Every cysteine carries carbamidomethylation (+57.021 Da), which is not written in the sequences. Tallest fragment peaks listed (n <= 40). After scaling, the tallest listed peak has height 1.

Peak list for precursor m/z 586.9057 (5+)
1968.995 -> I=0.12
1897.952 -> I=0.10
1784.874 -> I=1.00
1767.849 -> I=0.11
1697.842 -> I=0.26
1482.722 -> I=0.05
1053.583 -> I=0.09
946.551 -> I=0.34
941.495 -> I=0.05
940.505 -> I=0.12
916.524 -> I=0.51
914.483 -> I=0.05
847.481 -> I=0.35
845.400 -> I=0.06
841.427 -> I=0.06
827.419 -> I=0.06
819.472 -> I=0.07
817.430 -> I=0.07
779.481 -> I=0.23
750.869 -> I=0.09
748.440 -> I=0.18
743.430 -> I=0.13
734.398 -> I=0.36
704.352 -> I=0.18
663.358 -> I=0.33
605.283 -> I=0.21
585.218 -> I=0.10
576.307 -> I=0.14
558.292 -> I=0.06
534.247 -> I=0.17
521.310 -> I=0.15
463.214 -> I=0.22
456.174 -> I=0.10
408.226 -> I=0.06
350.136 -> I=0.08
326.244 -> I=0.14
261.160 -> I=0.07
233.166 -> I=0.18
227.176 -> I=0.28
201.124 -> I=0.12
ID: ISFDLLSSVALSGTNHEHDQPAHLTLK
Confidence: very likely, 90%
Theoretical neutral mass: 2929.4934 Da; Explained intensity: 31%; Bonds covered: 7 of 26; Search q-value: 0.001; Protein match: Electron transfer flavoprotein-ubiquinone oxidoreductase (etfdh, Q66I16); Position in protein: 514-540; Precursor neutral mass: 2929.492 Da; Order taken from the database: I1-S2, F3-L5, L6-V9, G13-Q20, P21-K27
Marked peaks:
779.481,y7
1697.842,y15
1784.874,y16
1897.952,y17
1968.995,y18
201.124,b2
576.307,b5
1767.849,y16-NH3
558.292,b5-H2O
350.136,SFD internal

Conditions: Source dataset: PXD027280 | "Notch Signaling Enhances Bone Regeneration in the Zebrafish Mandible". The sample comes from Danio rerio. Conditions of this sample: material: regenerating mandible tissue. Protein digestion was performed with trypsin. Analysis was carried out on Q Exactive HF. These are deconvoluted peaks, so an ion of higher charge, the precursor included, can appear at its 1+ m/z.